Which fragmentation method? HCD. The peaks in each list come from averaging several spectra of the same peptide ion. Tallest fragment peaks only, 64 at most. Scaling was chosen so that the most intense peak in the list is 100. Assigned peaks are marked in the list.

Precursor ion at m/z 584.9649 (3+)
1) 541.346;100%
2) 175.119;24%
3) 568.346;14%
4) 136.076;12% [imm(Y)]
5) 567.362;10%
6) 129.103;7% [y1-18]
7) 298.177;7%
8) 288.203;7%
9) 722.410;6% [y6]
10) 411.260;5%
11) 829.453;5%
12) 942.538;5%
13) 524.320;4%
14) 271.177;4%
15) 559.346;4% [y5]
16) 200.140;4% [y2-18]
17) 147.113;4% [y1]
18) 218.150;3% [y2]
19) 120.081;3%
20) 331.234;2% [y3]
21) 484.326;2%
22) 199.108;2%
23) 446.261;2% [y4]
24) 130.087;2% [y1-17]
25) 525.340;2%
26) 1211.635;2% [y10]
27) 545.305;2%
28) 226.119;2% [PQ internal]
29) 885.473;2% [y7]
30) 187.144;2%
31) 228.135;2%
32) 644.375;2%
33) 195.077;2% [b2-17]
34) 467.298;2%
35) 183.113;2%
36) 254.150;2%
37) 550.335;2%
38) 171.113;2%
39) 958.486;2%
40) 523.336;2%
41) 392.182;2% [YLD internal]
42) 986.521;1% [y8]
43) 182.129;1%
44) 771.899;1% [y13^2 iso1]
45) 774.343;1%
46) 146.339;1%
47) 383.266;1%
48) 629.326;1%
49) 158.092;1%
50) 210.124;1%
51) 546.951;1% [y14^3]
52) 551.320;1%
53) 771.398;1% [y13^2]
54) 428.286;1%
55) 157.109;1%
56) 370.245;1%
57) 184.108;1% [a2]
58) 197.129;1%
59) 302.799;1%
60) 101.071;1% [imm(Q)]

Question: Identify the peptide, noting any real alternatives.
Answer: NPSDKPQTYYLDLAK
Confidence: 99%